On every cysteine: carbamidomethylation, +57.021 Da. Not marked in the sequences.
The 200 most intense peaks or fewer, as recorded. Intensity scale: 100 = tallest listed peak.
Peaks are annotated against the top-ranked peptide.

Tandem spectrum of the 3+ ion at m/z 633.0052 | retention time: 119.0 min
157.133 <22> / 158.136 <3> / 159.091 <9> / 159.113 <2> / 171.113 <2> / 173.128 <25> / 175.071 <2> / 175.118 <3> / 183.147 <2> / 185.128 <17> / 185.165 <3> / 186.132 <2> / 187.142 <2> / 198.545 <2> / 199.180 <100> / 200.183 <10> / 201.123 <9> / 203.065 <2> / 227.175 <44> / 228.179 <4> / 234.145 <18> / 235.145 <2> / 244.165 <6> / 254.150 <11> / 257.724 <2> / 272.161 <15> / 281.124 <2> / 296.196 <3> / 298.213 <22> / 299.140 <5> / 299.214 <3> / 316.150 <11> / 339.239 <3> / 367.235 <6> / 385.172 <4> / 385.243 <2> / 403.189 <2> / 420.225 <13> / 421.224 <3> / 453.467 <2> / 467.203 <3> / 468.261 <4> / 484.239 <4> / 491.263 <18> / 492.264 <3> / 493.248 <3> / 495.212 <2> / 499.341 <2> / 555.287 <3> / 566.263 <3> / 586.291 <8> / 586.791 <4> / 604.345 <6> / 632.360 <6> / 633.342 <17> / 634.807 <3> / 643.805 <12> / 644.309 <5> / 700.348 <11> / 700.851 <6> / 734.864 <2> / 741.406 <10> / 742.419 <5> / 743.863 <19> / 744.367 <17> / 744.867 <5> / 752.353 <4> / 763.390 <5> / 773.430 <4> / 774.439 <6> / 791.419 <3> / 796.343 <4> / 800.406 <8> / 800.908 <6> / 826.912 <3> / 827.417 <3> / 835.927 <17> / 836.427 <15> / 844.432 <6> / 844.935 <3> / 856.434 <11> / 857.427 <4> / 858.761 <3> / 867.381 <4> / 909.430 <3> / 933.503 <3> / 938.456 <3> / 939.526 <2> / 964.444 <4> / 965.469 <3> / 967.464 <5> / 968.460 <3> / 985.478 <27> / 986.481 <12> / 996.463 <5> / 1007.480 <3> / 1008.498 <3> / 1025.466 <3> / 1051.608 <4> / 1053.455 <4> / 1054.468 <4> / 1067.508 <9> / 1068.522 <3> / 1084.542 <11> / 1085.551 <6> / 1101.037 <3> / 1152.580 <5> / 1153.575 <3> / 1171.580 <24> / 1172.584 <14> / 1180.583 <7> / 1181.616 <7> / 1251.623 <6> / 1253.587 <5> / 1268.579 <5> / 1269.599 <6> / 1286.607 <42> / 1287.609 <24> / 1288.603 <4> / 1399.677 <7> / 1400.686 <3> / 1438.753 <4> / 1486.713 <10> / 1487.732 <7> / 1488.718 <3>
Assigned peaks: {"234.145": "y2", "420.225": "y3", "491.263": "y4", "604.345": "y5", "741.406": "y6", "856.434": "y7", "985.478": "y8", "493.248": "y8++", "1084.542": "y9", "1171.580": "y10", "586.291": "y10++", "1286.607": "y11", "643.805": "y11++", "1399.677": "y12", "700.348": "y12++", "1486.713": "y13", "743.863": "y13++", "800.406": "y14++", "835.927": "y15++", "227.175": "b2", "298.213": "b3", "967.464": "y8-H2O", "484.239": "y8-H2O++", "1067.508": "y9-NH3", "1268.579": "y11-H2O", "634.807": "y11-H2O++", "734.864": "y13-H2O++", "826.912": "y15-H2O++", "199.180": "a2", "157.133": "int IA-CO", "173.128": "int LS-CO", "175.071": "int DS-CO", "185.128": "int IA", "201.123": "int LS", "203.065": "int DS", "254.150": "int ALS-H2O", "272.161": "int ALS", "316.150": "int SID", "385.243": "int IALS", "159.091": "immonium W", "158.136": "int IA-CO isotope", "186.132": "int IA isotope", "200.183": "a2 isotope", "228.179": "b2 isotope", "299.214": "b3 isotope", "492.264": "y4 isotope", "586.791": "y10++ isotope", "644.309": "y11++ isotope", "700.851": "y12++ isotope", "744.367": "y13++ isotope", "744.867": "y13++ 2nd isotope", "800.908": "y14++ isotope", "827.417": "y15-H2O++ isotope", "836.427": "y15++ isotope", "968.460": "y8-H2O isotope", "986.481": "y8 isotope", "1085.551": "y9 isotope", "1172.584": "y10 isotope", "1287.609": "y11 isotope", "1288.603": "y11 2nd isotope", "1400.686": "y12 isotope"}
ID: LIALSIDSVEDHLAWSK
Chance of being right: 99%
Chemical formula: C86H137N21O27; Calculated mass: 1895.9993 Da; Mass error: -2.9 ppm; Bonds covered: 14 of 16; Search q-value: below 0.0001; Source protein: Peroxiredoxin-6 (PRDX6, P30041); Neutral mass: 1895.994 Da; Residues whose order the peaks leave open: S16-K17

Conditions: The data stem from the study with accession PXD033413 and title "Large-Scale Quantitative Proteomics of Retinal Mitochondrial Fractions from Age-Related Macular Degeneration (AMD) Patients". Species: Homo sapiens. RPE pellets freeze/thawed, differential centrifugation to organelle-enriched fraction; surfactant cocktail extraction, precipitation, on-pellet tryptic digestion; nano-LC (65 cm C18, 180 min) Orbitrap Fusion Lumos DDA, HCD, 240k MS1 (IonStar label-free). Conditions of this sample: material: retinal pigment epithelium, organelle-enriched fraction; clinical group: early AMD (Minnesota Grading System stage 2). Proteolysis: trypsin. Instrument | Orbitrap Fusion Lumos.